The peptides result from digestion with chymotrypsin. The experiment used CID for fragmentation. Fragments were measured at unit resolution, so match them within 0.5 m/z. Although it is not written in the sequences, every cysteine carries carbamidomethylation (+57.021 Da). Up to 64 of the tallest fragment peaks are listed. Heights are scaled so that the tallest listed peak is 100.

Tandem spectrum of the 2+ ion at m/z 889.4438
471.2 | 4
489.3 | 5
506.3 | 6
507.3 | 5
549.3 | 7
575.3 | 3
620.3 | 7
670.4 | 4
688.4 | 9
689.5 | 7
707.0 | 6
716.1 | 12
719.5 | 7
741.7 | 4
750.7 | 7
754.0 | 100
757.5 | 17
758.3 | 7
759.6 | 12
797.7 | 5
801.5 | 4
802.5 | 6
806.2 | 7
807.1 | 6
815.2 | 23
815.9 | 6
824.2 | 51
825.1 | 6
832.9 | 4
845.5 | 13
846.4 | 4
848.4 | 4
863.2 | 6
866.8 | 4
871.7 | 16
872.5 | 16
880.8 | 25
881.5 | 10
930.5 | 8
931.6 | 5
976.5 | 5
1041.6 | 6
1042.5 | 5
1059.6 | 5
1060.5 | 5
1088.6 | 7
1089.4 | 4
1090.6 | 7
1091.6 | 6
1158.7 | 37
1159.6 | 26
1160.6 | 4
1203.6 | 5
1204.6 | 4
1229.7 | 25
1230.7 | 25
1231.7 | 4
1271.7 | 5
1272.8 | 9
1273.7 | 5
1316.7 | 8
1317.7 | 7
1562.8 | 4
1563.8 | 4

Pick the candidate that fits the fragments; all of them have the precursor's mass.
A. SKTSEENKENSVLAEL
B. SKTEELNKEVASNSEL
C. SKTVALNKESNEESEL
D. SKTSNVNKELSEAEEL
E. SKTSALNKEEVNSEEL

B: SKTEELNKEVASNSEL. Per candidate, the matched b and y ions number 4 for A, 20 for B, 6 for C, 5 for D and 5 for E.

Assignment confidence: confident
Fragment ions: 549.3 is y5, 575.3 is b5, 620.3 is y6, 670.4 is b6-H2O, 688.4 is b6, 716.1 is b13^2, 719.5 is y7, 759.6 is b14^2, 802.5 is b7, 824.2 is b15^2, 848.4 is y8, 880.8 is p-H2O^2, 930.5 is b8, 931.6 is b8 isotope, 976.5 is y9, 1041.6 is b9-H2O, 1059.6 is b9, 1090.6 is y10, 1091.6 is y10 isotope, 1158.7 is b10, 1159.6 is b10 isotope, 1203.6 is y11, 1204.6 is y11 isotope, 1229.7 is b11, 1316.7 is b12, 1317.7 is b12 isotope, 1562.8 is y14, 1563.8 is y14 isotope